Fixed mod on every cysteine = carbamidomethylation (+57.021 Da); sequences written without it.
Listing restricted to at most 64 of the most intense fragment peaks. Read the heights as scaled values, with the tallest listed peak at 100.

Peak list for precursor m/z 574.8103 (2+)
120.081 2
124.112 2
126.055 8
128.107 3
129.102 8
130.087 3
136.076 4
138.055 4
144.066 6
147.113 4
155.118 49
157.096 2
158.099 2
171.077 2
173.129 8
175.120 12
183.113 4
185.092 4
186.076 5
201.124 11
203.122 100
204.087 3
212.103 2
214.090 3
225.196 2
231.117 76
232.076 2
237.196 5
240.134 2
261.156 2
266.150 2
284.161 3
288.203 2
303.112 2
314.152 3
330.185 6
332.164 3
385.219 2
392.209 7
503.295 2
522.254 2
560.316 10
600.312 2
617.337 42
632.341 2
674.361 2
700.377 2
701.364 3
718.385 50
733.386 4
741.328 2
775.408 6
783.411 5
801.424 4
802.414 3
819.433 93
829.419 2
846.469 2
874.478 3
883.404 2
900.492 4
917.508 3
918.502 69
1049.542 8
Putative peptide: VMVTTGGTNLR, probability 99%
Formula: C47H85N15O16S
Monoisotopic mass: 1147.6019 Da
Backbone bonds with an ion: 9 of 10
Protein: RNA helicase (A0A8R2LZM7)
Residues: 156-166
Ions assigned:
175.120	y1
288.203	y2
503.295	y4
560.316	y5
617.337	y6
718.385	y7
819.433	y8
918.502	y9
1049.542	y10
231.117	b2
330.185	b3
385.219	y3-NH3
600.312	y6-NH3
700.377	y7-H2O
701.364	y7-NH3
801.424	y8-H2O
802.414	y8-NH3
900.492	y9-H2O
203.122	a2
173.129	int. VT-CO
183.113	int. VT-H2O
201.124	int. VT
314.152	int. MVT-H2O
332.164	int. MVT

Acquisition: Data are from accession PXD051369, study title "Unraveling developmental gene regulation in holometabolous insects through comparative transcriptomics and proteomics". Source species: Bombyx mori. The sample: material: whole animal; time: egg, freshly laid (white); stage: egg. Protein cleavage by trypsin. Acquisition: HCD on Orbitrap Exploris 480.